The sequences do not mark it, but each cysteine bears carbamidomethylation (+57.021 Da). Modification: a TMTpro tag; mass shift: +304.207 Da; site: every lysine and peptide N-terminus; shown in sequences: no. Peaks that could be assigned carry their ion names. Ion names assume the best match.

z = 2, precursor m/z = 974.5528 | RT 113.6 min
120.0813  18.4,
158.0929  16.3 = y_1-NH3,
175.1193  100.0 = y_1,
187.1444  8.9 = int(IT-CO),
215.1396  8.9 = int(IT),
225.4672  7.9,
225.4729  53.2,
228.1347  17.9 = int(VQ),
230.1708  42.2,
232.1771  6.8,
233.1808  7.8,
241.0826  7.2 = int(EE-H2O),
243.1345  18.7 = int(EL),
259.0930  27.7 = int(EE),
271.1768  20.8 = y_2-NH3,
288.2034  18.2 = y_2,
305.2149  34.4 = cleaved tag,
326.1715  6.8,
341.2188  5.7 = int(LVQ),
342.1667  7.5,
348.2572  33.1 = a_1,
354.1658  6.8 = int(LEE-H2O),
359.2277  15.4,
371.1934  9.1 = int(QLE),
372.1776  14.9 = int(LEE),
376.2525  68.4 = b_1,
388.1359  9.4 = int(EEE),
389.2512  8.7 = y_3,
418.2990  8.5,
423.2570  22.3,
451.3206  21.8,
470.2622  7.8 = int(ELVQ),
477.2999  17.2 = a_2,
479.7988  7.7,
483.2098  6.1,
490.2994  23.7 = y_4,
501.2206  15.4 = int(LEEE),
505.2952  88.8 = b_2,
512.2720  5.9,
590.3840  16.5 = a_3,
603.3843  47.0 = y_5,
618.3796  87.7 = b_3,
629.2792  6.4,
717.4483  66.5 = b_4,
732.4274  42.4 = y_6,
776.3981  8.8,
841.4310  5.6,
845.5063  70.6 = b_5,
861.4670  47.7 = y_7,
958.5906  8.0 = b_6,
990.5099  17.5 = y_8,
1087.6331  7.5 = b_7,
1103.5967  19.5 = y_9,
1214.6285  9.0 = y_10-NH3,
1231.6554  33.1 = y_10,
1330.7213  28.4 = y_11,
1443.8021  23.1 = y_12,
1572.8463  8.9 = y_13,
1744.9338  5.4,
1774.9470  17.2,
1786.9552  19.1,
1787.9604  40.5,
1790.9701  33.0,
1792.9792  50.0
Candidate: AELVQLEEEITTLR [almost certain, 99%]
PTMs: only the fixed ones
Elemental formula: C79[13C]7H147N19[15N]2O29
Calculated monoisotopic mass: 1947.0849 Da
Backbone bonds with an ion: 13 of 13
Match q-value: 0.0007
From protein: TPD52 like 1 (Tpd52l1, A0A8I6G8U7)
Residues: 41-54
Species: Rattus norvegicus
Neutral mass: 1947.091 Da

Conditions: The sample was taken from Rattus norvegicus. The sample: material: whole brain. The enzyme used for digestion was trypsin. Acquisition details: instrument Orbitrap Fusion, fragmentation HCD.